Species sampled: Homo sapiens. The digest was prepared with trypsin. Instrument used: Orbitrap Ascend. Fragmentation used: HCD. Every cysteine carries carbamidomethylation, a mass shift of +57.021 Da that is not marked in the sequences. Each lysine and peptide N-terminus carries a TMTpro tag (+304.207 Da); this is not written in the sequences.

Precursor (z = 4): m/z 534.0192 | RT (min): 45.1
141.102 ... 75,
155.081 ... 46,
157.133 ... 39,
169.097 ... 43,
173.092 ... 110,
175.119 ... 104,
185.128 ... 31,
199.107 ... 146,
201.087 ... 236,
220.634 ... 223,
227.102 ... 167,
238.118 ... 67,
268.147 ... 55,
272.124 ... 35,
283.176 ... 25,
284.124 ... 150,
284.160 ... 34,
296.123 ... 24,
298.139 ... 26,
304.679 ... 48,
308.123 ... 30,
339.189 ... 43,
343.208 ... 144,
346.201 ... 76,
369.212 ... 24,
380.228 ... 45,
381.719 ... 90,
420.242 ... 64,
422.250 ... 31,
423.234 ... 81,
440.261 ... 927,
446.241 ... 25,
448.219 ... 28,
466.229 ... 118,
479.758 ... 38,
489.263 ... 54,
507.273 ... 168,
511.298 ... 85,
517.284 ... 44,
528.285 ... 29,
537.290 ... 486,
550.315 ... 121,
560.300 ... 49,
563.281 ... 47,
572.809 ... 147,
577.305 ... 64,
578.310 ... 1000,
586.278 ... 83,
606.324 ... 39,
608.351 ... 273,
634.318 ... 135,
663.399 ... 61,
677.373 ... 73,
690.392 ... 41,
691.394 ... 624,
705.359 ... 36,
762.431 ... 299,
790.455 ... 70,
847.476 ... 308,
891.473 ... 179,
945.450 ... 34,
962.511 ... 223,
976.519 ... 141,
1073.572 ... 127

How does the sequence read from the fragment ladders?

The uncharged mass of the precursor at m/z 534.0192 (4+) is 2132.048 Da.

From the C-terminus, the y series, with water plus one proton (19.018) as its origin:
y1 175.119: +156.101 = R
y3 343.208: +168.089 = maybe A + P; order not shown
y4 440.261: +97.053 = P
y5 511.298: +71.037 = A
y6 608.351: +97.053 = P
y 945.450: +337.099 = a gap that this step does not resolve
MH+ minus the last y ion: 1187.60 = a gap that this step does not resolve

The b ladder begins at 1.007 (a proton) and is read from the N-terminus:
b1 420.242: +419.235 = D with the terminal +304.21
b2 507.273: +87.031 = S
b3 578.310: +71.037 = A
b4 691.394: +113.084 = L/I
b5 762.431: +71.037 = A
b6 891.473: +129.042 = E
b7 962.511: +71.038 = A

From b 962.511, y 945.450 and the neutral mass: 226.10 = maybe E + P; order not shown

From these steps alone: DSALAEA[gap 226.10][gap 337.099]PAP[gap 168.089]R. Leu and Ile weigh the same, so both are written L.

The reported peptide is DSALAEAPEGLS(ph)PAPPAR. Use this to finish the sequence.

Gap 226.10 -> PE (226.095)
Gap 337.099 -> GLS(ph) (337.104)
Gap 168.089 -> PA (168.090)
Whole peptide: calculated 2132.048 Da, measured 2132.048.

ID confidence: 99%
Labelled peaks: 141.102 (int AP-CO); 157.133 (int AL-CO); 169.097 (int AP); 173.092 (int AE-CO); 175.119 (y1); 185.128 (int AL); 199.107 (int PE-CO); 201.087 (int AE); 220.634 (y4(2+)); 227.102 (int PE); 272.124 (int AEA); 284.124 (int PEG); 298.139 (int EAP); 304.679 (y6(2+)); 339.189 (y7-H3PO4(2+)); 343.208 (y3); 420.242 (b1); 422.250 (y4-H2O); 423.234 (y4-NH3); 440.261 (y4); 489.263 (b2-H2O); 507.273 (b2); 511.298 (y5); 537.290 (y11-H3PO4(2+)); 550.315 (a3); 560.300 (b3-H2O); 572.809 (y12-H3PO4(2+)); 578.310 (b3); 586.278 (y11(2+)); 608.351 (y6); 663.399 (a4); 677.373 (y7-H3PO4); 691.394 (b4); 762.431 (b5); 790.455 (y8-H3PO4); 847.476 (y9-H3PO4); 891.473 (b6); 945.450 (y9); 962.511 (b7); 976.519 (y10-H3PO4); 1073.572 (y11-H3PO4)